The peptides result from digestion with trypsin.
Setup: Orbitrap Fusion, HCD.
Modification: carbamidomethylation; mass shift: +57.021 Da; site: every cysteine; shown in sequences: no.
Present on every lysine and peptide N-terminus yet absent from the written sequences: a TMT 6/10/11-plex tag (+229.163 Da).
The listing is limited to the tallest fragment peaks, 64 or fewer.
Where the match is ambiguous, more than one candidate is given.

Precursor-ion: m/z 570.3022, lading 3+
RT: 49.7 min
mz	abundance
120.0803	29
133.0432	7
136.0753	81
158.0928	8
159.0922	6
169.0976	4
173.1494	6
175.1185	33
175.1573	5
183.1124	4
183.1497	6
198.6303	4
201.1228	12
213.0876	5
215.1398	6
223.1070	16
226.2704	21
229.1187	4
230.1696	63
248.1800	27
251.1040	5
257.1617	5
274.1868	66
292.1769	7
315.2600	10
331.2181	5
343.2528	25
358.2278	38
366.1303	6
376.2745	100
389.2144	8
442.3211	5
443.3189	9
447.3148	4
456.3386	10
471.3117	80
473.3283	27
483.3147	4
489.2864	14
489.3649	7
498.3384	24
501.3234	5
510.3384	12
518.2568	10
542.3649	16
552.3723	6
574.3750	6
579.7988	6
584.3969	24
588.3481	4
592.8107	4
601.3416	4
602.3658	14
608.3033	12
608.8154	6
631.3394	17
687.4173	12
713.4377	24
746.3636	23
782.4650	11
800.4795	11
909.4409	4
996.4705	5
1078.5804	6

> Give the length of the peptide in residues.
Number of residues: 12.

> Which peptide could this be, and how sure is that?
QLLESYDIEDVR [99%]

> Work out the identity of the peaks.
136.0753 (immonium Y), 471.3117 (b2), 274.1868 (y2), 230.1696 (tag ion), 358.2278 (b1), 175.1185 (y1), 713.4377 (b4), 584.3969 (b3), 746.3636 (y6), 631.3394 (y5), 223.1070 (internal SY-CO), 201.1228 (internal DI-CO), 800.4795 (b5), 782.4650 (b5-H2O), 518.2568 (y4), 443.3189 (a2), 158.0928 (y1-NH3), 389.2144 (y3), 366.1303 (internal SYD), 257.1617 (y2-NH3), 251.1040 (internal SY), 996.4705 (y8), 229.1187 (internal DI)

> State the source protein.
Unconventional myosin-Vc (MYO5C, Q9NQX4), residues 1109 to 1120.

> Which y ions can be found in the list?
y1, y2, y3, y4, y5, y6 and y8.

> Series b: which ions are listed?
b1, b2, b3, b4 and b5.

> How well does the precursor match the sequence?
Since the calculated m/z is 570.3033, the error works out to -2.0 ppm.